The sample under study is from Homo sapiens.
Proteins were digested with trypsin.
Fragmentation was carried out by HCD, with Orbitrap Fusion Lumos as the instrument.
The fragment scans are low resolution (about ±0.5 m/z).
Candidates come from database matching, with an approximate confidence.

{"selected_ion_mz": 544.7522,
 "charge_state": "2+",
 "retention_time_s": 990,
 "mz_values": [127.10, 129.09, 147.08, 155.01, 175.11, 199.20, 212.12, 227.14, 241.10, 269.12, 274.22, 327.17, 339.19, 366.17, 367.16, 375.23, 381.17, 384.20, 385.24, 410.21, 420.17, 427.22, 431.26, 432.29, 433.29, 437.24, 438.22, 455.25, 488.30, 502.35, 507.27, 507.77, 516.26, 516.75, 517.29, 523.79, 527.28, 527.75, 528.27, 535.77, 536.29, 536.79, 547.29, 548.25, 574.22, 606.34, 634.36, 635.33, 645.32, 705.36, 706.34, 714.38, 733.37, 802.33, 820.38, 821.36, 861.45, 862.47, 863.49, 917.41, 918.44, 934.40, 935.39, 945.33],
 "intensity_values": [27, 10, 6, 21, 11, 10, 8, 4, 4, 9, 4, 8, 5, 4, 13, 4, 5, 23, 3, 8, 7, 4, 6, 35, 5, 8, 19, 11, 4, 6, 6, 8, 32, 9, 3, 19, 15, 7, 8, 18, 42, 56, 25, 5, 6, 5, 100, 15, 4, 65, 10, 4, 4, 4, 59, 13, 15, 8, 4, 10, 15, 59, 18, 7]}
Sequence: GPNDASDGTVR (confidence 0.99)
Mods: none | Precursor mass error: +0.4 ppm | Intensity explained: 66% | Bonds covered: 10 of 10 | Termini: one end was not made by the enzyme
Peak identities: a(2) 127.10, b(2) 155.01, y(1) 175.11, a(3) 241.10, b(3) 269.12, y(2) 274.22, b(4)-H2O 366.17, b(4)-NH3 367.16, y(3) 375.23, b(4) 384.20, b(4) isotope 385.24, a(5) 427.22, y(4) 432.29, y(4) isotope 433.29, b(5)-H2O 437.24, b(5)-NH3 438.22, b(5) 455.25, y(10)^2 516.26, prec-H2O^2 535.77, y(5) 547.29, y(5) isotope 548.25, y(6) 634.36, y(6) isotope 635.33, y(7) 705.36, y(7) isotope 706.34, b(8) 714.38, y(8)-H2O 802.33, y(8) 820.38, y(8) isotope 821.36, y(9)-NH3 917.41, y(9) 934.40, y(9) isotope 935.39